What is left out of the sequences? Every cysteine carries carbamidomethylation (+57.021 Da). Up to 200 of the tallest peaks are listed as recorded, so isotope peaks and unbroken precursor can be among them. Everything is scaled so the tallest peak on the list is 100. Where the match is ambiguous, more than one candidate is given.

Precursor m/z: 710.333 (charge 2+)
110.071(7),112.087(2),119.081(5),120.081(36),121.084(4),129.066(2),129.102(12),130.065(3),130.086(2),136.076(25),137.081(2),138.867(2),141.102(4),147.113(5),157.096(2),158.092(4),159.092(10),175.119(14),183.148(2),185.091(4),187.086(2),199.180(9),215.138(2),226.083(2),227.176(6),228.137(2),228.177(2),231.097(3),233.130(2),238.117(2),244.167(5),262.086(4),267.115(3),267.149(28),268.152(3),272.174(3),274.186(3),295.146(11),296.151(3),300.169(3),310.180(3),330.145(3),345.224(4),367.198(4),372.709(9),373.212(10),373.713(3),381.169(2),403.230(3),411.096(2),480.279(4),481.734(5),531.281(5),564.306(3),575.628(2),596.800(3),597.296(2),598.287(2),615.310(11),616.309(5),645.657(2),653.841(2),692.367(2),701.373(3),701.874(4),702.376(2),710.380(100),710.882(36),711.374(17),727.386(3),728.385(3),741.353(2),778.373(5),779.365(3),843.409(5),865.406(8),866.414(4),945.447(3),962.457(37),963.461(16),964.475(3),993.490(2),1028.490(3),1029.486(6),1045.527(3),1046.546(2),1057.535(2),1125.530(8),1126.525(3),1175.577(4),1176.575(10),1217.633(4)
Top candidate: FFYPSYPDEVR
Probability correct: 99%
Alternative assignments: n/a
Monoisotopic mass: 1418.6507 Da
Bond coverage: 8 of 10
Protein: Arylsulfatase A (ARSA, P15289)
Protein positions: 374-384
Organism: Homo sapiens
Measured neutral mass: 1418.651 Da
Peptide ends: one end was not made by the enzyme
What each peak is:
Imm-R-NH3 112.09
Imm-F 120.08
Imm-F isotope 121.08
Imm-Y 136.08
Imm-Y isotope 137.08
int(PS-CO) 157.10
y1-NH3 158.09
y1 175.12
int(PS) 185.09
a2 267.15
a2 isotope 268.15
y2 274.19
b2 295.15
b2 isotope 296.15
y3 403.23
y8 2+ 481.73
y5-NH3 598.29
y5 615.31
y5 isotope 616.31
y6 778.37
y7 865.41
y7 isotope 866.41
y8 962.46
y8 isotope 963.46
y9 1125.53
y9 isotope 1126.53

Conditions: The sample was sourced from Homo sapiens. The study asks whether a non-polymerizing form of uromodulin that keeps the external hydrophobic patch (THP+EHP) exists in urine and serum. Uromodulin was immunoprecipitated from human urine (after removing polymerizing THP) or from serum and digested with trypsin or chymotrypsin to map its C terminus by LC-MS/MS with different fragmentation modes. The peptides come from proteins digested with trypsin. MS2 fragmentation method: HCD.